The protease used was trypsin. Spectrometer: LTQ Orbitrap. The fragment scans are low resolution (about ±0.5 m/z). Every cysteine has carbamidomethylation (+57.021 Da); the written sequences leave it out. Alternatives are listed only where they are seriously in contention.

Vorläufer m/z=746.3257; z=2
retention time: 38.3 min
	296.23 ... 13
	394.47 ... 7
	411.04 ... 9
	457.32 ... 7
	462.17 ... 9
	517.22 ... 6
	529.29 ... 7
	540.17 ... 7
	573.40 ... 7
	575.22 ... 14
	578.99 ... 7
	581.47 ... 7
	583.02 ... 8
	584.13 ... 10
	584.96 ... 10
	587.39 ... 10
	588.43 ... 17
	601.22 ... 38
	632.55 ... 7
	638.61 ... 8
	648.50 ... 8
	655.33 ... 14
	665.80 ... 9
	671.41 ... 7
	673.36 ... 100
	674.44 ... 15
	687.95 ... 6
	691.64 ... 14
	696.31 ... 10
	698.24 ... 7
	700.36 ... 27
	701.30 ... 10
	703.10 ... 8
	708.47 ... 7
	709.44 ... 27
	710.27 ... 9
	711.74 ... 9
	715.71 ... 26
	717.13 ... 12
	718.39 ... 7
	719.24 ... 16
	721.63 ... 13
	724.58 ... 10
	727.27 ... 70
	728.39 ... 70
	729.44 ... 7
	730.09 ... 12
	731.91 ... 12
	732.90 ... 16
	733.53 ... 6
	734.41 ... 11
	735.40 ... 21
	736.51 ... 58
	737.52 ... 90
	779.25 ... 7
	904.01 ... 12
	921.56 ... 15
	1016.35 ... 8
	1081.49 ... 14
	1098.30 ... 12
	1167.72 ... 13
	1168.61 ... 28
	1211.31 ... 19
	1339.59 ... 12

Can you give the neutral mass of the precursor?
The m/z less the proton mass (1.00728), all multiplied by 2, is 1490.637 Da.

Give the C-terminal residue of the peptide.
Lysine, K.

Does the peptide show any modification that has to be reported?
Yes: a heavy SILAC label on K12.

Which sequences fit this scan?
CYSCGEFGHIQK[Label:13C(6)]
Assignment confidence: 99%
Lower-ranked matches: none close

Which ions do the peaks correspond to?
* 737.52 = precursor-H2O(2+)
* 1168.61 = y10
* 735.40 = y6
* 588.43 = y5
* 921.56 = y8
* 1081.49 = y9
* 296.23 = a2
* 1339.59 = b11
* 1098.30 = b9
* 411.04 = b3
* 394.47 = y3
* 718.39 = y6-NH3

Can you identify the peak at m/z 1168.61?
At m/z 1168.61: y10, corresponding to the last 10 residues (SCGEFGHIQK), charge 1+.

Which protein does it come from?
CCHC-type zinc finger nucleic acid binding protein (Cnbp, P53996), residues 120 to 131.